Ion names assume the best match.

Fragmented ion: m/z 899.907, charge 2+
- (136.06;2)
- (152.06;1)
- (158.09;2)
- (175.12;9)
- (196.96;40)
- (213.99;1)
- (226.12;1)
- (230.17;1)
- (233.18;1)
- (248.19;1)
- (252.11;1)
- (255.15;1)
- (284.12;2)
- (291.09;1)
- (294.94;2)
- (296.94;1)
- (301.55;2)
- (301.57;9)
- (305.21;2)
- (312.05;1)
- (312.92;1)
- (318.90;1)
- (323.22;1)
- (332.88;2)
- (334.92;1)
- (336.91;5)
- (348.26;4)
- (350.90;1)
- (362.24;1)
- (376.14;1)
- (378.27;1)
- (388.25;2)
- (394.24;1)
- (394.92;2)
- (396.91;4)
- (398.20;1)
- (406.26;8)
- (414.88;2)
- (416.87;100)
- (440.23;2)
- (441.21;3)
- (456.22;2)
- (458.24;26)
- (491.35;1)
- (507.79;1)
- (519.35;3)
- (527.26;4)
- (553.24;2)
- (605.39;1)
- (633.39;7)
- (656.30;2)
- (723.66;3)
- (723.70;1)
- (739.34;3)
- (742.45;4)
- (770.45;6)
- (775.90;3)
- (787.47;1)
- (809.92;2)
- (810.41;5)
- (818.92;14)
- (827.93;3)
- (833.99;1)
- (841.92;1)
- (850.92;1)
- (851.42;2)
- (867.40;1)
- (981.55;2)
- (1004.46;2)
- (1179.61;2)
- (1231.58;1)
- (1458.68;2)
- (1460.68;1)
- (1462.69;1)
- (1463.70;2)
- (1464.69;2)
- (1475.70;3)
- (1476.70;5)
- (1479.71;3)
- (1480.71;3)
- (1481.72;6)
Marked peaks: 175.12 -> y1+ +R; 458.24 -> y4+ +PGE; 406.26 -> b1+ +[TMTpro]-T; 519.35 -> b2+ +I; 633.39 -> b3+ +N; 770.45 -> b4+ +H; 158.09 -> y1-NH3+; 440.23 -> y4-H2O+; 441.21 -> y4-NH3+; 527.26 -> y5-H3PO4+; 656.30 -> y6-H3PO4+; 981.55 -> b6-CH4SO+; 378.27 -> a1+; 491.35 -> a2+; 605.39 -> a3+; 742.45 -> a4+; 850.92 -> prec-H3PO4++; 284.12 -> internal PGE; 305.21 -> cleaved tag; 851.42 -> prec-H3PO4++ 13C
Peptide call: [TMTpro]-TINHQM[Oxidation]ES[Phospho]PGER
Match confidence: very high, 99%
Next best: none in contention
Mods: a TMTpro tag on the N-terminus, oxidation on M6 and phosphorylation on S8
Molecular formula: C64[13C]7H117N20[15N]2O28PS
Matched intensity: 24%
Protein match: LIM and calponin homology domains-containing protein 1 (Limch1, Q3UH68)
Taxon: Mus musculus
Observed mass: 1797.799 Da
Order taken from the database: Q5-S8, P9-E11

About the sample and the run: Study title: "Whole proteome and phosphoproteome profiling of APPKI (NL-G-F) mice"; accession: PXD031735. The sample was obtained from Mus musculus. Recorded for this sample: material: brain. Enzymatic digestion was performed using trypsin. Spectra were acquired by HCD fragmentation; the instrument was Q Exactive HF.